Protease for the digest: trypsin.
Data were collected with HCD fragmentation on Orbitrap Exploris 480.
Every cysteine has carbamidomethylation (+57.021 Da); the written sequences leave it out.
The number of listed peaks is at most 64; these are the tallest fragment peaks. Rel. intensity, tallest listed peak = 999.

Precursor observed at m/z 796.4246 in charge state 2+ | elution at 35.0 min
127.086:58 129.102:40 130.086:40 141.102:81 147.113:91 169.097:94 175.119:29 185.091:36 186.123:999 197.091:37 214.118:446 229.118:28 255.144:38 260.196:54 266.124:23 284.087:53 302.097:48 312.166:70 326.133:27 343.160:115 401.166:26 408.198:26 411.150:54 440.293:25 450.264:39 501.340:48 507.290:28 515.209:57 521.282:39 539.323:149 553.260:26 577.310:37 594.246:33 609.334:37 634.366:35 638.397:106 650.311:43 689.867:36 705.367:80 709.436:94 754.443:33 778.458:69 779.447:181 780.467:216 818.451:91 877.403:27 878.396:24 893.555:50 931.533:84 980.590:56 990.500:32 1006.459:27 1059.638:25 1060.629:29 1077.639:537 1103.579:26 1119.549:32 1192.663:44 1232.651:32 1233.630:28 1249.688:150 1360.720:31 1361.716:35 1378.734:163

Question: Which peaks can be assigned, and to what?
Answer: 186.123 a2, 1077.639 y10, 214.118 b2, 780.467 y7, 1378.734 y13, 1249.688 y12, 539.323 y10++, 343.160 b3, 638.397 y5, 709.436 y6, 147.113 y1, 515.209 b5, 980.590 y9, 260.196 y2, 284.087 int. EGD-H2O, 893.555 y8, 302.097 int. EGD, 501.340 y4, 1192.663 y11, 130.086 y1-NH3, 129.102 y1-H2O, 577.310 int. PSIAAH, 197.091 b2-NH3, 185.091 int. PS, 689.867 y13++, 1361.716 y13-NH3, 594.246 b6-H2O, 1232.651 y12-NH3, 1360.720 y13-H2O, 229.118 int. VE, 326.133 b3-NH3, 408.198 int. AAHQ, 401.166 int. VEGD, 1059.638 y10-H2O, 266.124 int. HQ

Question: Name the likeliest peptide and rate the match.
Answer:
- NVEGDPSIAAHQIIK, probability 0.99

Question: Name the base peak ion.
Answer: m/z 186.123 is due to a2, that is, the first 2 residues (NV), charge 1+, minus CO.